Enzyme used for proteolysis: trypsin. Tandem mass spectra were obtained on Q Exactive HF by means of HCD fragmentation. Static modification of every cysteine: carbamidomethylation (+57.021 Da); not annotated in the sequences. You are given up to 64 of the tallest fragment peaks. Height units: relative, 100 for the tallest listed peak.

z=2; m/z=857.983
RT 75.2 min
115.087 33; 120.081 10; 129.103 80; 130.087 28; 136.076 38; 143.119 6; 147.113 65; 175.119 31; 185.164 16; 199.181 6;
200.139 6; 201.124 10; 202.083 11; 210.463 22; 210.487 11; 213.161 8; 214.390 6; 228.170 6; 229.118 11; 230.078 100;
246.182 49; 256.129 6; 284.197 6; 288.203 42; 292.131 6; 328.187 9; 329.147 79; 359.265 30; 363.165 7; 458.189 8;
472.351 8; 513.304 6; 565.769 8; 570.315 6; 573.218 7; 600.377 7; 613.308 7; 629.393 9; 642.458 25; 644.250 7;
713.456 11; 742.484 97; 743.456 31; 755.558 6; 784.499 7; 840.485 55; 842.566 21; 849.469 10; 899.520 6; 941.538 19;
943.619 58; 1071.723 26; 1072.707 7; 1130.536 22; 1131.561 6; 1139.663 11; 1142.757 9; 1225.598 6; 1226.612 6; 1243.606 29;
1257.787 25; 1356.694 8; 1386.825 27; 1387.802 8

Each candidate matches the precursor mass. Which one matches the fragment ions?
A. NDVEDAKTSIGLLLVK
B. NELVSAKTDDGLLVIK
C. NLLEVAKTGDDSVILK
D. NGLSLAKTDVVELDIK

The answer is NDVEDAKTSIGLLLVK, option A.

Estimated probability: 99%
Assigned peaks: 129.103 (y1-H2O); 130.087 (y1-NH3); 147.113 (y1); 185.164 (int. LV-CO); 200.139 (int. AK); 201.124 (int. SI); 202.083 (a2); 213.161 (int. LV); 228.170 (y2-H2O); 229.118 (int. VE); 230.078 (b2); 246.182 (y2); 284.197 (int. IGL); 329.147 (b3); 359.265 (y3); 458.189 (b4); 472.351 (y4); 565.769 (b11^2); 573.218 (b5); 613.308 (b12-H2O^2); 629.393 (y12^2); 642.458 (y6); 644.250 (b6); 743.456 (y14^2); 842.566 (y8); 849.469 (parent-NH3^2); 943.619 (y9); 1071.723 (y10); 1130.536 (b11); 1142.757 (y11); 1225.598 (b12-H2O); 1226.612 (b12-NH3); 1243.606 (b12); 1257.787 (y12); 1356.694 (b13); 1386.825 (y13)